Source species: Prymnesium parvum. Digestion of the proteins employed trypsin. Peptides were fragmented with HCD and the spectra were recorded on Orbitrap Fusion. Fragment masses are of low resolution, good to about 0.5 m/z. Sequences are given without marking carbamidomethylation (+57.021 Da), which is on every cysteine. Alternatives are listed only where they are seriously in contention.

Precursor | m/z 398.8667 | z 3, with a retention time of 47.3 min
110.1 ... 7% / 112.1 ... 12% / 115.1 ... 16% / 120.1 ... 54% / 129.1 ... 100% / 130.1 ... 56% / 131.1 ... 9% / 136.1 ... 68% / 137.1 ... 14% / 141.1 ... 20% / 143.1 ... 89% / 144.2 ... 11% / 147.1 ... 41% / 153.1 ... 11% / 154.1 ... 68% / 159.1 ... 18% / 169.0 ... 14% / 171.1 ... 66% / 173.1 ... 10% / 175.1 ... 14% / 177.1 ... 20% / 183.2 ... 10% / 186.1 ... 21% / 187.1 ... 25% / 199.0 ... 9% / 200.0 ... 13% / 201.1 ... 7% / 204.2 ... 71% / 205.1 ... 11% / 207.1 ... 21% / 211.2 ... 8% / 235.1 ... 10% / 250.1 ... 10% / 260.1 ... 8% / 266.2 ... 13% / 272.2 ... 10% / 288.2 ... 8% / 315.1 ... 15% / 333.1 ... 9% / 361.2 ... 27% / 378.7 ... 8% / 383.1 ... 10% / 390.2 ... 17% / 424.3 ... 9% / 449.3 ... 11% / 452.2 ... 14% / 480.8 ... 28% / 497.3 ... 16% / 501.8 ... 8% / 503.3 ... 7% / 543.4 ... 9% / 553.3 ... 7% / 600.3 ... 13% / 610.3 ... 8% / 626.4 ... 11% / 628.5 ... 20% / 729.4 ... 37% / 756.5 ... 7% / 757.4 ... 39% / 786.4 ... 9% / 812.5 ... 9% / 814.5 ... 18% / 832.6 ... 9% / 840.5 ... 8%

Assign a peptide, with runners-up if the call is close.
SM(ox)GFRPLGEGK (99%)

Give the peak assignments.
147.1: y1, 204.2: y2, 333.1: y3, 390.2: y4, 503.3: y5, 600.3: y6, 756.5: y7, 378.7: y7++, 452.2: y8++, 480.8: y9++, 235.1: b2, 129.1: y1-H2O, 186.1: y2-H2O, 187.1: y2-NH3, 207.1: a2, 315.1: y3-H2O or y9-H2O+++, 120.1: immonium F

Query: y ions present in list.
y1, y2, y3, y4, y5, y6, y7, y8 and y9.

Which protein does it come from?
Uncharacterized protein (AB1Y20_017136, A0AB34IBT8), residues 677 to 687.